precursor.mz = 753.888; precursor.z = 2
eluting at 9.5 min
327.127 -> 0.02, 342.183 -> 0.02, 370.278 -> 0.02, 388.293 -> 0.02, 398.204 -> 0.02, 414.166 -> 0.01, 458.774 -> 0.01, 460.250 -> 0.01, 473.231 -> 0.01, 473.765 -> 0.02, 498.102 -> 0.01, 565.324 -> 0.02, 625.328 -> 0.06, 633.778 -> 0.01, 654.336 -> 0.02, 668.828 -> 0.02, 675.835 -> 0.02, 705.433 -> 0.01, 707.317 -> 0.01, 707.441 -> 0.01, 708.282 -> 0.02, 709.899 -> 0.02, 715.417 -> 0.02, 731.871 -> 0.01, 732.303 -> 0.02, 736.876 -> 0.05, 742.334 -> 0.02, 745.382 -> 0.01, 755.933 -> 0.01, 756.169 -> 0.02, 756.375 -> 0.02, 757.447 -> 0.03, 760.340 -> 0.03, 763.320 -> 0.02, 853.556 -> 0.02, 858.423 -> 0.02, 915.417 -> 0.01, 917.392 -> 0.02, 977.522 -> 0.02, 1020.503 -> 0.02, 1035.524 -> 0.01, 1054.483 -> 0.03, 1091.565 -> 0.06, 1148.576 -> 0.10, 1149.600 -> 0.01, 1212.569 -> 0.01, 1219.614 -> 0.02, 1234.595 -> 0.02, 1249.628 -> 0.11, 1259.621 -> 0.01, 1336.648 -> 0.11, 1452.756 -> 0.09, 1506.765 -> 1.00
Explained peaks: 1506.77 -> prec; 1249.63 -> y12; 1336.65 -> y13; 1148.58 -> y11; 1091.57 -> y10; 625.33 -> y12^2; 760.34 -> b8; 668.83 -> y13^2; 977.52 -> y8; 370.28 -> y3-18; 742.33 -> b8-18; 388.29 -> y3; 398.20 -> b4-18; 473.23 -> b5; 745.38 -> prec-17^2
Proposed peptide: [Carbamidomethyl]-ISTGGGETEETLKK (85%); or something unlisted (15%)
Modified residues: carbamidomethylation on the N-terminus
Cleavages seen: 8 of 13
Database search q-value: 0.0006
Observed mass: 1505.761 Da

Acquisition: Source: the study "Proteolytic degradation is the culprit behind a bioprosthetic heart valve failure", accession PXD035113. Organism(s): Homo sapiens. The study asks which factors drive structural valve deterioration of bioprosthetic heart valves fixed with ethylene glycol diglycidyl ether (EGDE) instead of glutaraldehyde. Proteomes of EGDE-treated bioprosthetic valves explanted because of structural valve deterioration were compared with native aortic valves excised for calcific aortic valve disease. Enzyme used for proteolysis: trypsin. The instrument in this experiment was maXis.